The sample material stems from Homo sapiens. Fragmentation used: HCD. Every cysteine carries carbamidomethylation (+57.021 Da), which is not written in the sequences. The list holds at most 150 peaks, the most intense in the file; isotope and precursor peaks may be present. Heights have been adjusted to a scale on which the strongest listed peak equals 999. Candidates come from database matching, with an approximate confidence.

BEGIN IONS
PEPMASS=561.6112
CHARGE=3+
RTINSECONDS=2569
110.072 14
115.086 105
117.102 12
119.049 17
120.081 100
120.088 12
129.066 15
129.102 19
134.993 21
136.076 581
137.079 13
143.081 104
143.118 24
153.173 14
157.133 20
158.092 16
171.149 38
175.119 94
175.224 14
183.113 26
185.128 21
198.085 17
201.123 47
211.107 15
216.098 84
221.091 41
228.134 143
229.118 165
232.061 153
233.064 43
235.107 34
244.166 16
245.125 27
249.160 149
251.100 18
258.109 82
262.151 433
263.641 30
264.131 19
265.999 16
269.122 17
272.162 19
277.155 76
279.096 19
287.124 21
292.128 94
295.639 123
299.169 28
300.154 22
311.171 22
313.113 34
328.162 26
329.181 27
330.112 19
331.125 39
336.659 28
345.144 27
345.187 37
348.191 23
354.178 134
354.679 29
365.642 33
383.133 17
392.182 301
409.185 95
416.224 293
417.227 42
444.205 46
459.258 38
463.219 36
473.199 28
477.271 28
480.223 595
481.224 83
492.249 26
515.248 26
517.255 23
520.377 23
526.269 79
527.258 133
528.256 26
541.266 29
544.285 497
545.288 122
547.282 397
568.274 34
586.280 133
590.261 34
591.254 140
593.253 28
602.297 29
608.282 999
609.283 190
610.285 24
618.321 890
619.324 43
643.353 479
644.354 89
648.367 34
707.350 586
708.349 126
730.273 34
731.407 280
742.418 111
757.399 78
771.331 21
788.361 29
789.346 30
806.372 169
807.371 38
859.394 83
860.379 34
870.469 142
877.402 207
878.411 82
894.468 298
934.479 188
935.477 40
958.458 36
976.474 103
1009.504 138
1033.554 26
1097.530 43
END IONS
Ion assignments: 175.119 y1 | 262.151 y2 | 409.185 y3 | 480.223 y4 | 608.282 y5 | 707.350 y6 | 354.178 y6²⁺ | 934.479 y9 | 1097.530 y10 | 806.372 b7 | 976.474 b9 | 158.092 y1-NH3 | 245.125 y2-NH3 | 345.187 y3-CH4SO | 416.224 y4-CH4SO | 544.285 y5-CH4SO | 591.254 y5-NH3 | 295.639 y5-H2O²⁺ | 643.353 y6-CH4SO | 742.418 y7-CH4SO | 788.361 b7-H2O | 789.346 b7-NH3 | 228.134 internal-GAV | 292.128 internal-YGA | 299.169 internal-VQA | 311.171 internal-SQL-H2O | 329.181 internal-SQL | 136.076 immonium Y | 137.079 immonium Y isotope | 354.679 y6²⁺ isotope | 417.227 y4-CH4SO isotope | 481.224 y4 isotope | 545.288 y5-CH4SO isotope | 609.283 y5 isotope | 610.285 y5 2nd isotope | 644.354 y6-CH4SO isotope | 708.349 y6 isotope | 807.371 b7 isotope | 935.477 y9 isotope
Best match: AWSQLYGAVVQAM[Oxidation]SR
How sure: 0.90
Molecular formula: C74H115N21O22S | Calculated mass: 1681.8246 Da | Intensity explained: 54% | Backbone bonds with an ion: 9 of 14 | Source protein: Neuroglobin (NGB, Q9NPG2) | Measured neutral mass: 1681.812 Da